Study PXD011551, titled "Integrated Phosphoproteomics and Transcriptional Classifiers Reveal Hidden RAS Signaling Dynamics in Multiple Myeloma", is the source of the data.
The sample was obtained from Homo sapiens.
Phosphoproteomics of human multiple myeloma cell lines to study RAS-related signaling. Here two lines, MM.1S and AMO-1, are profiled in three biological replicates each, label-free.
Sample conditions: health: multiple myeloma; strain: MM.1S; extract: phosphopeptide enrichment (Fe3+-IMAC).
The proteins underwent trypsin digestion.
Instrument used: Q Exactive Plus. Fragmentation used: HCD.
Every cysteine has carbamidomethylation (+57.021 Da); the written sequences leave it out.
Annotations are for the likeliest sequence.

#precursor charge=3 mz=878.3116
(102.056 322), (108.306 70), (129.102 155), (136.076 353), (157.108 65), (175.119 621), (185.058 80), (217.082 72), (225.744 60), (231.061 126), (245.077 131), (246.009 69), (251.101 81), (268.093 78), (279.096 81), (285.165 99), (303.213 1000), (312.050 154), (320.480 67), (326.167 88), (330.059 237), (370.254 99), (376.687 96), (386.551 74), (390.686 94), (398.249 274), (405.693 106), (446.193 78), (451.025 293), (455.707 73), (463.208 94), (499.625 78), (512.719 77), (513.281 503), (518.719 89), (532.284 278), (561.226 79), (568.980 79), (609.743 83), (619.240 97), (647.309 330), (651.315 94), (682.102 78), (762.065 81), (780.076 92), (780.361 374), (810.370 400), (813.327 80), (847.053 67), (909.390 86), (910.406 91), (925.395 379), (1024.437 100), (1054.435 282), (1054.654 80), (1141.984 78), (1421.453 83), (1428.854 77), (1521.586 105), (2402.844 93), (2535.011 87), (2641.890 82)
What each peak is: imm(E) (102.056), imm(Y) (136.076), y1-H2O (157.108), y1 (175.119), internal ED-CO (217.082), internal DD (231.061), internal ED (245.077), internal DY-CO (251.101), internal DY (279.096), b2 (285.165), y2 (303.213), a3 (370.254), b3 (398.249), y6++ (405.693), y7++ (463.208), b4 (513.281), y8-H2O++ (518.719), y4 (532.284), y5 (647.309), y6 (810.370), y7 (925.395), y8 (1054.435)
Matches:
- RQIDS(+79.97)S(+79.97)EEDDDEEDYDNDKR, near certain, 99%
Mods: phosphorylation on S5 and phosphorylation on S6; Elemental formula: C96H147N29O54P2; Monoisotopic mass: 2631.9123 Da; Error: +0.2 ppm; Backbone bonds with an ion: 10 of 19; Protein: Chromodomain-helicase-DNA-binding protein 1 (CHD1, O14646); Stretches of unproven order: R1-Q2, S5-E12, N17-D18